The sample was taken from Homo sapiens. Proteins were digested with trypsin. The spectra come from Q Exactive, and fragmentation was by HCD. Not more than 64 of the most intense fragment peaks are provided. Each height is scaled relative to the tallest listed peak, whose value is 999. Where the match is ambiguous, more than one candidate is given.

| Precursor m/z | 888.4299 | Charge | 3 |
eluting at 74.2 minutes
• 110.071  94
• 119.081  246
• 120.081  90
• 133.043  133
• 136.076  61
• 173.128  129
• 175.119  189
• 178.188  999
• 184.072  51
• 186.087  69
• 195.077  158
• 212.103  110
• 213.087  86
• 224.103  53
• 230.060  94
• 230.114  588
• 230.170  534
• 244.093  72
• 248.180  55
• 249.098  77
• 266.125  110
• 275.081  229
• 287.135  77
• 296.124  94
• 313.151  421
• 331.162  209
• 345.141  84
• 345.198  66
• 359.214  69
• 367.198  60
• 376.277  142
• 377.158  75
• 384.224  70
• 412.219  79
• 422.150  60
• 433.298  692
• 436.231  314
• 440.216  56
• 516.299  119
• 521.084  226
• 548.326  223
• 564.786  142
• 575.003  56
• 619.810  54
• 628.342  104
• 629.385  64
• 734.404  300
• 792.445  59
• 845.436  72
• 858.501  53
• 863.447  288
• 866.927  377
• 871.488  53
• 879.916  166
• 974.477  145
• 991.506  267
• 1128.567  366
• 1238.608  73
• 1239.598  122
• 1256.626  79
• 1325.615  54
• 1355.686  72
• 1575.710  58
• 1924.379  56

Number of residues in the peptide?
Length: 21 residues.

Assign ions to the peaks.
110.07 (immonium H) | 120.08 (immonium F) | 133.04 (immonium C(cam)) | 212.10 (b2-H2O) | 213.09 (b2-NH3) | 230.11 (b2) | 230.17 (tag ion) | 244.09 (int(DGA)) | 266.13 (int(QH)) | 275.08 (int(C(+57.02)N)) | 313.15 (b3-H2O) | 331.16 (b3) | 345.14 (int(TDGA)) | 376.28 (y1) | 412.22 (b4-H2O) | 422.15 (int(C(+57.02)NF)) | 433.30 (y2) | 548.33 (y3) | 564.79 (y7 2+) | 619.81 (y8-H2O 2+) | 734.40 (y4) | 845.44 (y5-H2O) | 863.45 (y5) | 974.48 (y6-NH3) | 991.51 (y6) | 1128.57 (y7) | 1238.61 (y8-H2O) | 1239.60 (y8-NH3) | 1256.63 (y8) | 1355.69 (y9)

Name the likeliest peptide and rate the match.
TQTVC(+57.02)NFTDGALVQHQEWDGK(+229.16)
Match confidence: 99%
Next best: none in contention

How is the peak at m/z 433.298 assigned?
The ion y2 accounts for m/z 433.298: the last 2 residues (GK), charge 1+.

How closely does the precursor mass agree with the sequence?
The error is +1.1 ppm, given a calculated m/z of 888.4289.

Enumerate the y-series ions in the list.
y1, y2, y3, y4, y5, y6, y7, y8 and y9.